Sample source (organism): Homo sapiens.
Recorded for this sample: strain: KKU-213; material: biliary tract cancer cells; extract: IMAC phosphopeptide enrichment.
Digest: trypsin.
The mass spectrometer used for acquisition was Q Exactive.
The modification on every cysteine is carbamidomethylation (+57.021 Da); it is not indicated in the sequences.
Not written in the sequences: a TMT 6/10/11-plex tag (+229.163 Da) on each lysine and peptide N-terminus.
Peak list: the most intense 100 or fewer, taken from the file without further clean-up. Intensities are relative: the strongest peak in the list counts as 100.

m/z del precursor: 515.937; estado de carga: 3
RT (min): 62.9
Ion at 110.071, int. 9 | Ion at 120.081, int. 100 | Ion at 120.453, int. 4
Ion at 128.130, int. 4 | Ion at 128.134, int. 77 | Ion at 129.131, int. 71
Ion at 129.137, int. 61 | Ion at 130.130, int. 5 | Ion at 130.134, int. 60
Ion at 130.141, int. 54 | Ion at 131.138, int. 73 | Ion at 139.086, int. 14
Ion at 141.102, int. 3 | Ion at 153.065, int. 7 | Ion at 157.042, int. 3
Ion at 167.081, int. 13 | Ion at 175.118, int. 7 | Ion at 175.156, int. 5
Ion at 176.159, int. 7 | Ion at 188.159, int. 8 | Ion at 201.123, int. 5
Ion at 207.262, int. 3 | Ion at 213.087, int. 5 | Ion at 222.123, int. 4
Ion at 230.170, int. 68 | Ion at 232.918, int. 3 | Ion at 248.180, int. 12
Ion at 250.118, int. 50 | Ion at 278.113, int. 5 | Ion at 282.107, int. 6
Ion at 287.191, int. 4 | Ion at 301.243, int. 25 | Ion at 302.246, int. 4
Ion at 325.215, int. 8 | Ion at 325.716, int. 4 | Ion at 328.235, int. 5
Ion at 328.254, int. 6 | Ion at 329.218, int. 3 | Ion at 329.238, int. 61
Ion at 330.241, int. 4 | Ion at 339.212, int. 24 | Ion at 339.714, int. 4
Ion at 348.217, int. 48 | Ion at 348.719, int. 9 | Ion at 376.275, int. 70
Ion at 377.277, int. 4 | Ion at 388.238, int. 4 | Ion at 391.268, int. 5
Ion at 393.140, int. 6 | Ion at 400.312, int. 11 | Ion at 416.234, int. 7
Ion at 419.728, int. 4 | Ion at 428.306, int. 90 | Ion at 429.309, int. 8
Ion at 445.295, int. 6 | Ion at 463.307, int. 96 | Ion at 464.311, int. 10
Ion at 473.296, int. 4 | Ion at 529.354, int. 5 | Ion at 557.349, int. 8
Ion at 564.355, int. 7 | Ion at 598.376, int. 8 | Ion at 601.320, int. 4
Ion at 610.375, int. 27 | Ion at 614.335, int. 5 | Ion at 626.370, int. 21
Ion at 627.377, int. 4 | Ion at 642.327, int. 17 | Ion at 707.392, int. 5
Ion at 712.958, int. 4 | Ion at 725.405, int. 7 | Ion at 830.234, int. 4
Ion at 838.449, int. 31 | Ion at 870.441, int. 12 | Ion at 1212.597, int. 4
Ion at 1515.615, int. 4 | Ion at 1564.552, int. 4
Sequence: VVES[Phospho]PDFSK - 0.99
Modified residues: phosphorylation on S4; Calculated mass: 1544.7893 Da; Share of listed intensity explained: 74%; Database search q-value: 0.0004; Source protein: SEC23-interacting protein (SEC23IP, Q9Y6Y8); Protein positions: 923-931; Species: Homo sapiens; Measured neutral mass: 1544.789 Da
Marked peaks: 120.081 [imm(F)]; 128.130 [tag reporter]; 128.134 [tag reporter]; 129.131 [tag reporter]; 129.137 [tag reporter]; 130.130 [tag reporter]; 130.134 [tag reporter]; 130.141 [tag reporter]; 131.138 [tag reporter]; 213.087 [PD internal]; 230.170 [whole tag]; 301.243 [a1]; 302.246 [a1 13C]; 329.238 [b1]; 330.241 [b1 13C]; 376.275 [y1]; 377.277 [y1 13C]; 400.312 [a2]; 428.306 [b2]; 429.309 [b2 13C]; 445.295 [y2-H2O]; 463.307 [y2]; 464.311 [y2 13C]; 529.354 [a3]; 557.349 [b3]; 610.375 [y3]; 626.370 [b4-H3PO4]; 627.377 [b4-H3PO4 13C]; 707.392 [y4-H2O]; 725.405 [y4]; 838.449 [b6-H3PO4]